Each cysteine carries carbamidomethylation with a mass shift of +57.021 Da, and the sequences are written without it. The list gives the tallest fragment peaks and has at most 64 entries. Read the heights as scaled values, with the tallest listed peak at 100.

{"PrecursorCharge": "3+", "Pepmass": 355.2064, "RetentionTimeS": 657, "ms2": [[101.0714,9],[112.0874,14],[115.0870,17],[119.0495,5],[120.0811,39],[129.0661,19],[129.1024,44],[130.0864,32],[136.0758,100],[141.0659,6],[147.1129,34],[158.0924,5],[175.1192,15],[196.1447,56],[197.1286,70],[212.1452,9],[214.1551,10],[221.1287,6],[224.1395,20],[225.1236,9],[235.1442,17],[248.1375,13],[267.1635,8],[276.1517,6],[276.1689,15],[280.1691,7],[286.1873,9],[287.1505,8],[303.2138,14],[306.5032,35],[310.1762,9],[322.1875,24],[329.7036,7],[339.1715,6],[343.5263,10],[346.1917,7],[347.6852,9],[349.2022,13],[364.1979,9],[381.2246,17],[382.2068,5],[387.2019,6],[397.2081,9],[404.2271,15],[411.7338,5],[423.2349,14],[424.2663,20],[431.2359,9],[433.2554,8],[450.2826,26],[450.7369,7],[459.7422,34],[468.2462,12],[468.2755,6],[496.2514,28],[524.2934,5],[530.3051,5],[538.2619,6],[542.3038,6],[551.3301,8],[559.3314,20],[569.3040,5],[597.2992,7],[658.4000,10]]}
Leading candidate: QLRDTFRK
Confidence in the match: firm, 99%
Alternatives: -
Mods: none | Chemical formula: C46H78N16O13 | Calculated monoisotopic mass: 1062.5934 Da | Error: +3.7 ppm | Cleavages seen: 6 of 7 | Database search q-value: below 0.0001 | Source protein: 15-hydroxyprostaglandin dehydrogenase [NAD(+)] (Hpgd, Q8VCC1) | Taxon: Mus musculus | Precursor neutral mass: 1062.597 Da
Fragment ions:
- y1 +K, 147.1129
- y2 +R, 303.2138
- y3 +F, 450.2826
- y4 +T, 551.3301
- y4++, 276.1689
- y6++ +RD, 411.7338
- y7++ +L, 468.2755
- y1-H2O, 129.1024
- y1-NH3, 130.0864
- y2-NH3, 286.1873
- y3-NH3, 433.2554
- y4-H2O++, 267.1635
- b2-H2O, 224.1395
- b2-NH3, 225.1236
- b3-NH3, 381.2246
- b4-NH3, 496.2514
- b4-H2O++, 248.1375
- b5-NH3, 597.2992
- b7-NH3++, 450.7369
- a1, 101.0714
- a2, 214.1551
- precursor-H2O+++, 349.2022
- immonium R-NH3, 112.0874
- immonium F, 120.0811

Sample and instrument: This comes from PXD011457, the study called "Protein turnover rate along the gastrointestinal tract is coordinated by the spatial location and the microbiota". The origin of the sample is Mus musculus. The sample: fraction: SAX fraction pH 11. Digestion was done with trypsin. Fragmentation = HCD.